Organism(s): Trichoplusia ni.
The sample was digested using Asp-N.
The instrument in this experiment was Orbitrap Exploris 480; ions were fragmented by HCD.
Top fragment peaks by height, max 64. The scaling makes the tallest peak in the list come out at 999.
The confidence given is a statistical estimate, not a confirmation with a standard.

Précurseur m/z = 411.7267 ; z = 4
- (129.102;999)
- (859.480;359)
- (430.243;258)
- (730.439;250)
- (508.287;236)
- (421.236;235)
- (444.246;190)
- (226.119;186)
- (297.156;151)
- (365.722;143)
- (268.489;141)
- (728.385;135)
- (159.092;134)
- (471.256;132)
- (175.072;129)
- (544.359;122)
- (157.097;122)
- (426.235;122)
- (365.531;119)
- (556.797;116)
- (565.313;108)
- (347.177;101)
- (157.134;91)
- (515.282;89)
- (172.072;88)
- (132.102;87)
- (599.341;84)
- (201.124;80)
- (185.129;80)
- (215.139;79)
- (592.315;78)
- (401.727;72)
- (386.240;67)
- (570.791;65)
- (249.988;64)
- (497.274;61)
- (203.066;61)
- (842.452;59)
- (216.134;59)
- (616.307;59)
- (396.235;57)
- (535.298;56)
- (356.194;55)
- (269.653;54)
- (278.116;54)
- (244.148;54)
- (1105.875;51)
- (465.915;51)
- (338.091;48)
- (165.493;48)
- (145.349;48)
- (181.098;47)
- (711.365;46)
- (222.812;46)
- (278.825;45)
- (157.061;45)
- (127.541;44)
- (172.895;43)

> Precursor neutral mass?
1642.878 Da, calculated as (m/z − 1.00728) × 4.

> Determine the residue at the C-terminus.
L/I (leucine or isoleucine).

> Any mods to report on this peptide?
None to report.

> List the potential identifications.
DSKLANGVEWRQKL
Confidence: high, 99%

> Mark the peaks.
- 132.102: y1
- 544.359: y4
- 730.439: y5
- 365.722: y5++
- 244.148: y5+++
- 859.480: y6
- 430.243: y6++
- 508.287: y8++
- 565.313: y9++
- 203.066: b2
- 444.246: b4
- 515.282: b5
- 842.452: y6-NH3
- 421.236: y6-H2O++
- 556.797: y9-NH3++
- 592.315: y10-NH3++
- 426.235: b4-H2O
- 497.274: b5-H2O
- 175.072: a2
- 129.102: int GV-CO
- 157.097: int GV
- 157.134: int LA-CO
- 172.072: int NG
- 185.129: int LA
- 216.134: int SK
- 356.194: int LANG
- 599.341: int WRQK
- 159.092: W immonium

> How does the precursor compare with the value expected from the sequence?
A theoretical m/z of 411.7271 puts the error at -0.9 ppm.